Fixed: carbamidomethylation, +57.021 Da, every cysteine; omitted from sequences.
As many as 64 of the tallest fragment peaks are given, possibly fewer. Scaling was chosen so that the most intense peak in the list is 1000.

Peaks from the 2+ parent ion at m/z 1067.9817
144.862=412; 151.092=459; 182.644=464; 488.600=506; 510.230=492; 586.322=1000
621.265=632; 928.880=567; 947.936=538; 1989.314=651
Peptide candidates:
  RDYADGGFHEYTHPLDNK - 60%
Precursor neutral mass: 2133.949 Da
Ions assigned: b9^2+ 510.230, y5 586.322, b5 621.265

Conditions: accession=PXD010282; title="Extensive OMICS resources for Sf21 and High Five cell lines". The study's record names Spodoptera frugiperda and Trichoplusia ni. Sample details: strain: High Five; material: cells; extract: tryptic peptides, high pH reversed-phase prefractionated; method: MaxQuant Andromeda peak list, HCD FTMS. The digest was prepared with trypsin. These are deconvoluted peaks, so an ion of higher charge, the precursor included, can appear at its 1+ m/z.